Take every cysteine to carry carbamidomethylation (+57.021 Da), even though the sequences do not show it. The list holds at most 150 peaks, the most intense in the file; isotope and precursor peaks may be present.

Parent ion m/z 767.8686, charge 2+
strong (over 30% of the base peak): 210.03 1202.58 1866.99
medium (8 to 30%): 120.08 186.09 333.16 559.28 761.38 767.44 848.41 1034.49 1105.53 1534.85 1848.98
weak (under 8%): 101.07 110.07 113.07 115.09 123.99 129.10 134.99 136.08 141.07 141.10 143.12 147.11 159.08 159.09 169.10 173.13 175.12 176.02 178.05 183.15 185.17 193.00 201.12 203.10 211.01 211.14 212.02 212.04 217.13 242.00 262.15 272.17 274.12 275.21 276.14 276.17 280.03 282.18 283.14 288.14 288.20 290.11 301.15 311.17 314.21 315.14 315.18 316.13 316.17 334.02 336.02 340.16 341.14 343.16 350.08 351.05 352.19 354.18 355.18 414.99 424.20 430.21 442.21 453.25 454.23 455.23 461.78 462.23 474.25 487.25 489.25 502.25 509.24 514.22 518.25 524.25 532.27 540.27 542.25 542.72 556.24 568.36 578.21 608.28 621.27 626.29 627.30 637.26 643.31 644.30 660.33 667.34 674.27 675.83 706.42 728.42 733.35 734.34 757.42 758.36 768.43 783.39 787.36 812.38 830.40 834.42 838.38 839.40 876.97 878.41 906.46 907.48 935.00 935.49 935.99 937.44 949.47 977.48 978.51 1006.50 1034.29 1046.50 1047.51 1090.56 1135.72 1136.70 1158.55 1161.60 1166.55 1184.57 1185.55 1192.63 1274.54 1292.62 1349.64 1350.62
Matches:
#1 NAFPAWSTTPGTER | 0.99
Molecular formula: C68H99N19O22; Theoretical neutral mass: 1533.7212 Da; Error: +0.9 ppm; Bond coverage: 10 of 13; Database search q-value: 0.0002; Observed mass: 1533.723 Da
Matched peaks: 120.08 imm F, 141.07 internal-GT-H2O, 141.10 internal-PA-CO, 159.08 internal-GT, 159.09 imm W, 169.10 internal-PA, 175.12 y(1), 186.09 b(2), 203.10 internal-TT, 274.12 internal-WS, 315.14 b(3)-H2O, 316.13 b(3)-NH3, 316.17 internal-AFP, 333.16 b(3), 355.18 internal-PAW, 430.21 b(4), 442.21 internal-PAWS, 462.23 y(4), 502.25 internal-FPAW, 509.24 y(9)-NH3^2+, 542.25 y(5)-NH3, 559.28 y(5), 643.31 y(6)-NH3, 644.30 internal-PAWSTT, 660.33 y(6), 761.38 y(7), 830.40 y(8)-H2O, 848.41 y(8), 1034.49 y(9), 1105.53 y(10), 1184.57 y(11)-H2O, 1185.55 y(11)-NH3, 1202.58 y(11), 1349.64 y(12)

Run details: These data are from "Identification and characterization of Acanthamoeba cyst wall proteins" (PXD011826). Material from Acanthamoeba castellanii str. Neff was analysed. Conditions of this sample: strain: Neff; material: purified mature cyst walls. Peptides were generated by digestion with trypsin.